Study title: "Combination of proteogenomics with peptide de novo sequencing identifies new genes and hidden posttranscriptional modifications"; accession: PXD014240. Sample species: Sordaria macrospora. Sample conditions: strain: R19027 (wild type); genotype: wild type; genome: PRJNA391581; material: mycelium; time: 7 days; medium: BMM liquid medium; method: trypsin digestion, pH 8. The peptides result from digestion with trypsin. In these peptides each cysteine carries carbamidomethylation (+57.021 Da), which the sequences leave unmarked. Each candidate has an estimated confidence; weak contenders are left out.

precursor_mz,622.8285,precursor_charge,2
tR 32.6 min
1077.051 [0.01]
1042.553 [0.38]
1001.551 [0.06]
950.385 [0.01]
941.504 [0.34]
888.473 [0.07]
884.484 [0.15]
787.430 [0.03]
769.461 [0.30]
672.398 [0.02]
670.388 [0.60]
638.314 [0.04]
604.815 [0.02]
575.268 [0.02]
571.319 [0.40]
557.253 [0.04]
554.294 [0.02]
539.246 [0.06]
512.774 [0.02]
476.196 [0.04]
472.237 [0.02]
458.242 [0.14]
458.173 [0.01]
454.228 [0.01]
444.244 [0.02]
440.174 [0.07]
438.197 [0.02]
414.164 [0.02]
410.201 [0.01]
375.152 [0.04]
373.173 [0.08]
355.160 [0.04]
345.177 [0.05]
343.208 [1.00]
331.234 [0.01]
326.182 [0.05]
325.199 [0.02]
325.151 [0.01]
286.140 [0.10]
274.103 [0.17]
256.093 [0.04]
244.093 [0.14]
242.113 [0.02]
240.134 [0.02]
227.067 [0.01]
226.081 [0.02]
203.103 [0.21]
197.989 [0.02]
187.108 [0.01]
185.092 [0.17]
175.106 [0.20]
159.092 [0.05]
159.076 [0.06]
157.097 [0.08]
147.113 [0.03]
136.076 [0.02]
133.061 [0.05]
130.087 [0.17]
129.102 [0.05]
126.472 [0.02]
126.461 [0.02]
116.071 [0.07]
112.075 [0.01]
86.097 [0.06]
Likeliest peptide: TTTGDVVIDPAR (confident)
Mods: none | Matched intensity: 76% | Bond coverage: 8 of 11 | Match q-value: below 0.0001 | Protein: Ketoreductase domain-containing protein (SMACR_08374, A0A8S8ZRU2) | Location: 181-192
Ion assignments: 343.208 y3 +PAR | 458.242 y4 +D | 571.319 y5 +I | 670.388 y6 +V | 769.461 y7 +V | 884.484 y8 +D | 941.504 y9 +G | 1042.553 y10 +T | 203.103 b2 +TT | 476.196 b5 +TGD | 575.268 b6 +V | 325.199 y3-H2O | 326.182 y3-NH3 | 554.294 y5-NH3 | 512.774 y10-H2O²⁺ | 185.092 b2-H2O | 286.140 b3-H2O | 557.253 b6-H2O | 175.106 a2 | 159.076 internal TG | 256.093 internal TGD-H2O | 274.103 internal TGD | 373.173 internal TGDV | 375.152 internal TTGD | 86.097 imm L/I